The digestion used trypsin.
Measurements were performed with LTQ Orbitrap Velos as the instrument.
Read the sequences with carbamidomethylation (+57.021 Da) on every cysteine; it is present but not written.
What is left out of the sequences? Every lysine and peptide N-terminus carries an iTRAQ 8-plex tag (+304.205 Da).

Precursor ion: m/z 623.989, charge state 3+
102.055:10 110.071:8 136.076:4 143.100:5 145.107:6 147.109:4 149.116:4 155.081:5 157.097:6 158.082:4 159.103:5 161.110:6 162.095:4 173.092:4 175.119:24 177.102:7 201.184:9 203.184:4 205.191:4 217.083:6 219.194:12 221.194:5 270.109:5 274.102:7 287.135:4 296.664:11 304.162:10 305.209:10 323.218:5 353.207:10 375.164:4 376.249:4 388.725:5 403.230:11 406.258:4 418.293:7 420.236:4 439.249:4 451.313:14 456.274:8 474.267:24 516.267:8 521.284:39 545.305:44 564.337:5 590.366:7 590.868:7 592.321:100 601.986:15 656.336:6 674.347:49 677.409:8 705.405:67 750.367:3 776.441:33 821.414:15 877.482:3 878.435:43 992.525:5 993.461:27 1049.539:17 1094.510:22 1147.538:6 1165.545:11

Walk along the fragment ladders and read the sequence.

Neutral precursor mass: 1868.945 Da, from m/z 623.989 at charge 3+.

y series read C-terminus first; origin at water plus a proton (19.018):
y1 175.119: +156.101 = R
y2 304.162: +129.043 = E
y3 403.230: +99.068 = V
y4 474.267: +71.037 = A
y5 545.305: +71.038 = A
y6 674.347: +129.042 = E
y7 821.414: +147.067 = F
y8 878.435: +57.021 = G
y9 993.461: +115.026 = D
y10 1094.510: +101.049 = T
y11 1165.545: +71.035 = A
Subtracting the last y ion from MH+: 704.41 = a gap of unknown composition

The b series is read from the N-terminus and starts from a proton (1.007):
b1 406.258: +405.251 = T with the terminal +304.21
b2 521.284: +115.026 = D
b3 592.321: +71.037 = A
b4 705.405: +113.084 = L/I
b5 776.441: +71.036 = A
b6 877.482: +101.041 = T
b7 992.525: +115.043 = D
b8 1049.539: +57.014 = G

Matched peptide: TDALATDGFEAAVER. Calculated mass: 1868.942 Da. The steps do not tell L from I, so the letters chosen there are not shown by the ladders.

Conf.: 0.99
Ion assignments:
175.119,y1 +R
304.162,y2 +E
403.230,y3 +V
474.267,y4 +A
545.305,y5 +A
674.347,y6 +E
821.414,y7 +F
878.435,y8 +G
993.461,y9 +D
1094.510,y10 +T
1165.545,y11 +A
406.258,b1 +T
521.284,b2 +D
592.321,b3 +A
705.405,b4 +L
776.441,b5 +A
877.482,b6 +T
992.525,b7 +D
1049.539,b8 +G
287.135,y2-NH3
656.336,y6-H2O
1147.538,y11-H2O
564.337,a3
677.409,a4
155.081,internal AT-H2O
173.092,internal AT
217.083,internal TD
274.102,internal TDG
102.055,imm E